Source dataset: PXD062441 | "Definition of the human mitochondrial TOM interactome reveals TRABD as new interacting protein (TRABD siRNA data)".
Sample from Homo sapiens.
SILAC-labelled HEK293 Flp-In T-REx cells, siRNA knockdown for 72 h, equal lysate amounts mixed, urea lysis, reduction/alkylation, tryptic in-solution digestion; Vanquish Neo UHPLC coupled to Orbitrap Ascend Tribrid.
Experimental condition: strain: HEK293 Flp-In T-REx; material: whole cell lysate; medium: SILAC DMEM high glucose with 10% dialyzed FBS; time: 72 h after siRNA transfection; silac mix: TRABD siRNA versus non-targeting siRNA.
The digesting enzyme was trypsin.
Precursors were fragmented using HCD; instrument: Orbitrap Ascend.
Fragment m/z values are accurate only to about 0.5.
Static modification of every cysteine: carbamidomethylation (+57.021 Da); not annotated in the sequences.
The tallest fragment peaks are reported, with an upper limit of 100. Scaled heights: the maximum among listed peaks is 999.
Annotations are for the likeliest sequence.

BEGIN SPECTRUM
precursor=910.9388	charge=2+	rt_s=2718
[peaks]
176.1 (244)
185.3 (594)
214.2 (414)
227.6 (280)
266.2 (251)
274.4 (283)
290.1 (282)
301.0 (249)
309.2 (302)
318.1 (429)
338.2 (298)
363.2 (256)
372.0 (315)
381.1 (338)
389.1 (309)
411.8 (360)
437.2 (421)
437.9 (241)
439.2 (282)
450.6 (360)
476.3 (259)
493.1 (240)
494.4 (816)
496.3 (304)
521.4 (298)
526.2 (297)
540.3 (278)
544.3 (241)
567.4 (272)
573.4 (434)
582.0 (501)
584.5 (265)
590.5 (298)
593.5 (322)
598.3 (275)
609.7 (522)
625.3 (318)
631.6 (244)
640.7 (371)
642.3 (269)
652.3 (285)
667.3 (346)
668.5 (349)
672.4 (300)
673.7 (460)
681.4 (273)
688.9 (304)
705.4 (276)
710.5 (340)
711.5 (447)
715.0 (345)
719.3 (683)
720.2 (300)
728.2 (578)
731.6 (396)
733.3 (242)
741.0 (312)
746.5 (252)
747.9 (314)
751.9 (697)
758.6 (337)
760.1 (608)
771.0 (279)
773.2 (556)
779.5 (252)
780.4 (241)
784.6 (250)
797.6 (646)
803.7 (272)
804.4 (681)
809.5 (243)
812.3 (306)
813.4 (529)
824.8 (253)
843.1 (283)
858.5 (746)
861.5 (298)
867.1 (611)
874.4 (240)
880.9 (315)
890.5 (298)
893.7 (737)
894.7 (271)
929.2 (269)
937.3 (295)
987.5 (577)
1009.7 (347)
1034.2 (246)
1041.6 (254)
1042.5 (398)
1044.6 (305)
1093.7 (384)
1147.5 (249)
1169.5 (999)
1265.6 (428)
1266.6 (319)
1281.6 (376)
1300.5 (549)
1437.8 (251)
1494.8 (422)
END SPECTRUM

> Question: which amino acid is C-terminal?
Residue: arginine (R).

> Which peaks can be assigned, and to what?
185.3 = y1+ +R[Label:13C(6)15N(4)]; 544.3 = y4+ +PFD; 728.2 = y6+ +PS; 1041.6 = y10+; 1169.5 = y11+ +Q; 1300.5 = y12+ +M; 1437.8 = y13+ +H; 719.3 = y13++; 1494.8 = y14+ +G; 747.9 = y14++; 804.4 = y15++ +L; 214.2 = b2+ +NV; 652.3 = b6+; 526.2 = y4-H2O+; 309.2 = b3-H2O+; 890.5 = b8-H2O+; 493.1 = a5+; 521.4 = b5+ or y10++

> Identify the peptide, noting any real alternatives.
NVLGHMQQGGAPSPFDR[Label:13C(6)15N(4)]
Assignment confidence: high
Alternative assignments: none close

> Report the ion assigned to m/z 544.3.
That peak, m/z 544.3, is y4+: the last 4 residues (PFDR), charge 1+.

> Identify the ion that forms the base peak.
The annotation at m/z 1169.5 is y11+, which stands for the last 11 residues (QQGGAPSPFDR), charge 1+.

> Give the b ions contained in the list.
b2 and b6.

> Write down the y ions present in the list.
y1, y4, y6, y10, y11, y12, y13, y14 and y15.